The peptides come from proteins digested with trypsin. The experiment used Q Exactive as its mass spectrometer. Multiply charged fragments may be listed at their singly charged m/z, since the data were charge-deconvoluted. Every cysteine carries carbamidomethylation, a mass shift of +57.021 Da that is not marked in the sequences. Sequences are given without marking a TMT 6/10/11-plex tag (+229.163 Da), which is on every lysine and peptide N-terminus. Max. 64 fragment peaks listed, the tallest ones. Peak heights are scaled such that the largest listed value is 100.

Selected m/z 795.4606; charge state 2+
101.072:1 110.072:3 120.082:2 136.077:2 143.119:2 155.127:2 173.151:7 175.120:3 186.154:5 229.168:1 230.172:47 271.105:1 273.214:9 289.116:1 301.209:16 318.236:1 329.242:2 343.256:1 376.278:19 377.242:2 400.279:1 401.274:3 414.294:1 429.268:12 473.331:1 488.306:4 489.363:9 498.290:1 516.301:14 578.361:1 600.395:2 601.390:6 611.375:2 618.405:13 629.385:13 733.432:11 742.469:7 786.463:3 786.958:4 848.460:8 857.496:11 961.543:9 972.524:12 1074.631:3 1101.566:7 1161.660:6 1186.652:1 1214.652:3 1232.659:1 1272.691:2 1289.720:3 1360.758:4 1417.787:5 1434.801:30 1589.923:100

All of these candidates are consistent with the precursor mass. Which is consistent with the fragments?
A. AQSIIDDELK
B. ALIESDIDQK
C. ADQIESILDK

Result: A, AQSIIDDELK. b and y ion matches: 18 for A, 5 for B and 4 for C.

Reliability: near certain
Identified fragments:
| m/z | ion |
|---|---|
| 1589.923 | precursor |
| 230.172 | intact tag |
| 376.278 | y_1 |
| 301.209 | b_1 |
| 516.301 | b_3 |
| 618.405 | y_3 |
| 629.385 | b_4 |
| 429.268 | b_2 |
| 972.524 | b_7 |
| 733.432 | y_4 |
| 857.496 | b_6 |
| 273.214 | a_1 |
| 961.543 | y_6 |
| 489.363 | y_2 |
| 848.460 | y_5 |
| 1101.566 | b_8 |
| 742.469 | b_5 |
| 601.390 | a_4 |
| 1161.660 | y_8 |
| 488.306 | a_3 |
| 786.958 | precursor-NH3^2+ |
| 1214.652 | b_9 |
| 401.274 | a_2 |
| 1289.720 | y_9 |
| 786.463 | precursor-H2O^2+ |
| 1074.631 | y_7 |
| 611.375 | b_4-H2O |
| 600.395 | y_3-H2O |
| 1272.691 | y_9-NH3 |
| 498.290 | b_3-H2O |
| 101.072 | imm. Q |
| 1186.652 | a_9 |